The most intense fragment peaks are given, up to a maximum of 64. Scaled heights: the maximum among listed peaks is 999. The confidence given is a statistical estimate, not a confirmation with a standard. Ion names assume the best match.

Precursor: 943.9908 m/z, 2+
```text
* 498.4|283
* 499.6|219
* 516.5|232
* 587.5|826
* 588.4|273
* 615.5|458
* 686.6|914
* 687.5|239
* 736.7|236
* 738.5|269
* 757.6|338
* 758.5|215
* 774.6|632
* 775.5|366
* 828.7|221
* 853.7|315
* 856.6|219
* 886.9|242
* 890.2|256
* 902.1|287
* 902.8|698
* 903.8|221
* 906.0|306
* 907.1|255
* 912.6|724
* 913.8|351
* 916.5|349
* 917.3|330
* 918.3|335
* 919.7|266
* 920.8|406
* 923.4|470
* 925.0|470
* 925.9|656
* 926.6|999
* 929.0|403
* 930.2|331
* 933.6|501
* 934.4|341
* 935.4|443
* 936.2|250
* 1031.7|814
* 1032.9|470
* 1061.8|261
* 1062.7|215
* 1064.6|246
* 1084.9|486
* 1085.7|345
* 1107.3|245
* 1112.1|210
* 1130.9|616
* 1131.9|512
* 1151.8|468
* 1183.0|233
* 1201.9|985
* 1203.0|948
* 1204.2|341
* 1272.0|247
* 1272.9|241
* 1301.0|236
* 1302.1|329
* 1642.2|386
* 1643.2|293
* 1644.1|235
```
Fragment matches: 774.6 (y8) | 902.8 (y9) | 1031.7 (y10) | 1130.9 (y11) | 1201.9 (y12) | 1301.0 (y13) | 516.5 (b5) | 587.5 (b6) | 686.6 (b7) | 757.6 (b8) | 856.6 (b9) | 1642.2 (b17) | 498.4 (b5-H2O) | 828.7 (a9) | 935.4 (precursor-H2O^2) | 588.4 (b6+i) | 687.5 (b7+i) | 758.5 (b8+i) | 775.5 (y8+i) | 903.8 (y9+i) | 1032.9 (y10+i) | 1131.9 (y11+i) | 1643.2 (b17+i)
First choice: (ac)-AATTEAVAVEKPAASSDVK
Conf.: 90%
Modifications: acetylation on the N-terminus
Elemental formula: C80H135N21O31
Monoisotopic mass: 1885.9633 Da
Matched intensity: 41%
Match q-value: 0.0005
Precursor neutral mass: 1885.967 Da
Order not fixed by the main ion series: A1-E5, P12-D17, V18-K19

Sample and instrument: Sample source (organism): Selaginella moellendorffii. Sample conditions: run type: fraction series; material: green tissue; extract: native protein extract, size exclusion chromatography; fraction: SEC fraction 23. Protease used: trypsin. Spectra from Orbitrap Fusion Lumos. Fragment masses are of low resolution, good to about 0.5 m/z.